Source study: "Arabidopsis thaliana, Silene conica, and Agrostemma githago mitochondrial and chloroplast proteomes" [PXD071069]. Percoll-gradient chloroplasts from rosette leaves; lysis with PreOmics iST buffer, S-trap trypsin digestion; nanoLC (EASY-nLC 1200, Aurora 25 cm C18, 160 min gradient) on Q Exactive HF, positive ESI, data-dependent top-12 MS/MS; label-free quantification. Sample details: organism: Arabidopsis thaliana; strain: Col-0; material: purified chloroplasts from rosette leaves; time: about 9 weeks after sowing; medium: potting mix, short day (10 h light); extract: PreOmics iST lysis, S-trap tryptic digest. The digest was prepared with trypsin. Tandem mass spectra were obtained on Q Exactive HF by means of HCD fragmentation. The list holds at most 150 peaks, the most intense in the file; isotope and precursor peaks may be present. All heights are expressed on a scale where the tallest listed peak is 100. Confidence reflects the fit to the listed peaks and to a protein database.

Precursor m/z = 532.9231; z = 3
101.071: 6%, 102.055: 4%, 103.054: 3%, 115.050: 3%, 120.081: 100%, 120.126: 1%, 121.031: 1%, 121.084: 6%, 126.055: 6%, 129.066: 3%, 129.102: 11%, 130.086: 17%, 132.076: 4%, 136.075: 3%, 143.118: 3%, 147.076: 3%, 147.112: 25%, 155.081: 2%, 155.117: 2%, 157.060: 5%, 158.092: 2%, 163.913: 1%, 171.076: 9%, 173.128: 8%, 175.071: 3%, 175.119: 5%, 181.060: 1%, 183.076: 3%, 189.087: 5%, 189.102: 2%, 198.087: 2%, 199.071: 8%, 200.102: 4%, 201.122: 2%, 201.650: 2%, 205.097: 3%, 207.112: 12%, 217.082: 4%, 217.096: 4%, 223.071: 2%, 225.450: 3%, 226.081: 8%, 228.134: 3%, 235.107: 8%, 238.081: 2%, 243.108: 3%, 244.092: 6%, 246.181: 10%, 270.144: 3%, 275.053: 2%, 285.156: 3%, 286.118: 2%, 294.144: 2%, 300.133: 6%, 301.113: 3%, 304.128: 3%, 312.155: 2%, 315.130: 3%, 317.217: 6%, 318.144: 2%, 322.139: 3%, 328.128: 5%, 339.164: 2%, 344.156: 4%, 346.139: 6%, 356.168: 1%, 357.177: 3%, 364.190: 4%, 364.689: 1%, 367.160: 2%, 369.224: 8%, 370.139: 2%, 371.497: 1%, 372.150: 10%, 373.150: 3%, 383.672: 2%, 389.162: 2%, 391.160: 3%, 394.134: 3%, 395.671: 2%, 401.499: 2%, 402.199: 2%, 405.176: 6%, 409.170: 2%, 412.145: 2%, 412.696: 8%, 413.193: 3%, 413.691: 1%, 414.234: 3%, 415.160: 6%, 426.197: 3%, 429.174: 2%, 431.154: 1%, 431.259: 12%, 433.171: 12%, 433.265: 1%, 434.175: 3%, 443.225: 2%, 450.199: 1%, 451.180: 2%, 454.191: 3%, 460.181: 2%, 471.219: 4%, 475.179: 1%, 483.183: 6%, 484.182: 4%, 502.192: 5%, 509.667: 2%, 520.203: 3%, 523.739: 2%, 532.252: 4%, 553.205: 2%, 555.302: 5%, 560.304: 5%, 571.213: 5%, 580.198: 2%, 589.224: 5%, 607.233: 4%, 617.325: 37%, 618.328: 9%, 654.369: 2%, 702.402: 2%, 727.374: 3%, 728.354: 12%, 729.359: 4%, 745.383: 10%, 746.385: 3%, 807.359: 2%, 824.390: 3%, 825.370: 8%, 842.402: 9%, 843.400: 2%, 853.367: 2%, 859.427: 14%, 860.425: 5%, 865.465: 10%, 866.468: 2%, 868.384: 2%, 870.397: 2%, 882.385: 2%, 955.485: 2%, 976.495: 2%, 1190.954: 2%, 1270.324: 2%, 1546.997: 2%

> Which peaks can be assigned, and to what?
* 147.112 = y1
* 246.181 = y2
* 317.217 = y3
* 431.259 = y4
* 560.304 = y5
* 617.325 = y6
* 745.383 = y7
* 859.427 = y8
* 217.082 = b2
* 451.180 = b4
* 129.102 = y1-H2O
* 130.086 = y1-NH3
* 414.234 = y4-NH3
* 727.374 = y7-H2O
* 728.354 = y7-NH3
* 364.190 = y7-H2O++
* 842.402 = y8-NH3
* 955.485 = y9-NH3
* 199.071 = b2-H2O
* 346.139 = b3-H2O
* 433.171 = b4-H2O
* 520.203 = b5-H2O
* 607.233 = b6-H2O
* 102.055 = a1
* 189.087 = a2
* 147.076 = internal-SS-CO
* 157.060 = internal-SS-H2O
* 173.128 = internal-SL-CO
* 175.071 = internal-SS
* 201.122 = internal-SL
* 207.112 = internal-SF-CO
* 217.096 = internal-SF-H2O
* 226.081 = internal-EN-H2O
* 228.134 = internal-LN
* 235.107 = internal-SF
* 243.108 = internal-NQ
* 244.092 = internal-EN
* 285.156 = internal-NAV
* 301.113 = internal-GEN
* 304.128 = internal-SFS-H2O
* 315.130 = internal-QGE
* 322.139 = internal-SFS
* 372.150 = internal-GENA
* 402.199 = internal-SSLN
* 409.170 = internal-SFSS
* 429.174 = internal-NQGE
* 443.225 = internal-SLNQ
* 101.071 = immonium Q
* 120.081 = immonium F
* 121.084 = immonium F isotope
* 364.689 = y7-H2O++ isotope
* 373.150 = internal-GENA isotope
* 434.175 = b4-H2O isotope
* 618.328 = y6 isotope
* 729.359 = y7-NH3 isotope
* 746.385 = y7 isotope
* 843.400 = y8-NH3 isotope
* 860.425 = y8 isotope

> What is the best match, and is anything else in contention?
ESFSSSLNQGENAVK, confident, 99%